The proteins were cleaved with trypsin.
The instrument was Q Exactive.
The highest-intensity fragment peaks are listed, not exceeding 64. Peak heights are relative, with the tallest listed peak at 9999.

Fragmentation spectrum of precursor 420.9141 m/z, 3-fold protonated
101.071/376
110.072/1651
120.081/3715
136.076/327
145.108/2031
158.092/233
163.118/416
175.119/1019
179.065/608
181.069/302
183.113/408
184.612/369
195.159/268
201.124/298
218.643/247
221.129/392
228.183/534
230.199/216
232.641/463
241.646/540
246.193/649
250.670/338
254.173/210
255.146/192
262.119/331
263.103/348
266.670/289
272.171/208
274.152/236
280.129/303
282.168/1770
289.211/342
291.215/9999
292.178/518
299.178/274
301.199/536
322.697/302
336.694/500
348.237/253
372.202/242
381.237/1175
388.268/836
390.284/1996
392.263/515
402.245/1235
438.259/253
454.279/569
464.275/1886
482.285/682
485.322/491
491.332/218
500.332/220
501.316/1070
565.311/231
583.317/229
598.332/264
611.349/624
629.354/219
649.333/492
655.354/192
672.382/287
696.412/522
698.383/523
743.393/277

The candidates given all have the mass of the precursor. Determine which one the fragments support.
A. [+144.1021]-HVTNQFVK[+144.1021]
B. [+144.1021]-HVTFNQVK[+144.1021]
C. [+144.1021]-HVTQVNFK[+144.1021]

Answer: B
Matches (b and y ions) = 6 for A, 9 for B and 5 for C.

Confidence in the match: confident
Interpreted peaks:
- 291.215: y1
- 390.284: y2
- 282.168: b1
- 381.237: b2
- 482.285: b3
- 241.646: b3++
- 629.354: b4
- 743.393: b5
- 372.202: b5++
- 500.332: y3-H2O
- 501.316: y3-NH3
- 464.275: b3-H2O
- 232.641: b3-H2O++
- 611.349: b4-H2O
- 254.173: a1
- 183.113: VT-H2O internal
- 201.124: VT internal
- 262.119: FN internal
- 101.071: Q immonium
- 110.072: H immonium
- 120.081: F immonium
- 145.108: whole tag